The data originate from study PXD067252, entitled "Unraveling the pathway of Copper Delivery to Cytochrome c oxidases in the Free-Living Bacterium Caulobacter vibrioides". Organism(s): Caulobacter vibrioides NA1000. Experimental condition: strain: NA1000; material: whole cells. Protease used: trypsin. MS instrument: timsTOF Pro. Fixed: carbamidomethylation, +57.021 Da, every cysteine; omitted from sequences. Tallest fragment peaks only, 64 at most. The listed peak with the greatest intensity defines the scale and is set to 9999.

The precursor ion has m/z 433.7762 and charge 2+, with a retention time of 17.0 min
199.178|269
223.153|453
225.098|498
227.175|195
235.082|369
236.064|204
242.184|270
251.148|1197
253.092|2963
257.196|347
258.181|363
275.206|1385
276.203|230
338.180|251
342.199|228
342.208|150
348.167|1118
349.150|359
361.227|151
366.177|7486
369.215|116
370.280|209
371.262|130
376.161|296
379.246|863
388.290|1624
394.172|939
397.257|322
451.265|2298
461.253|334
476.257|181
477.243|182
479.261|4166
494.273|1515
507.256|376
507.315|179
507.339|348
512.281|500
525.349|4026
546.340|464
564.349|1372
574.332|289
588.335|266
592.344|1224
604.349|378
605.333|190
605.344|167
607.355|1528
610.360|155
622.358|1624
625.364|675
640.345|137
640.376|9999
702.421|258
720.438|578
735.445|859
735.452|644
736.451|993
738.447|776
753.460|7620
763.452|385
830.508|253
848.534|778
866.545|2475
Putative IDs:
  LLDHLKK | very high
Monoisotopic mass: 865.5385 Da | Precursor error: -0.8 ppm | Share of listed intensity explained: 78% | Taxon: Caulobacter vibrioides
Ions assigned:
199.178 → a2
223.153 → int. HL-CO
225.098 → int. DH-CO
227.175 → b2
242.184 → int. LK
251.148 → int. HL
253.092 → int. DH
257.196 → y2-H2O
258.181 → y2-NH3
275.206 → y2
342.199 → b3
366.177 → int. LDH
370.280 → y3-H2O
371.262 → y3-NH3
379.246 → int. HLK
388.290 → y3
451.265 → a4
461.253 → b4-H2O
479.261 → b4
494.273 → int. DHLK
507.339 → y4-H2O
525.349 → y4
564.349 → a5
574.332 → b5-H2O
592.344 → b5
640.376 → y5
702.421 → b6-H2O
720.438 → b6
735.452 → y6-H2O
753.460 → y6
866.545 → p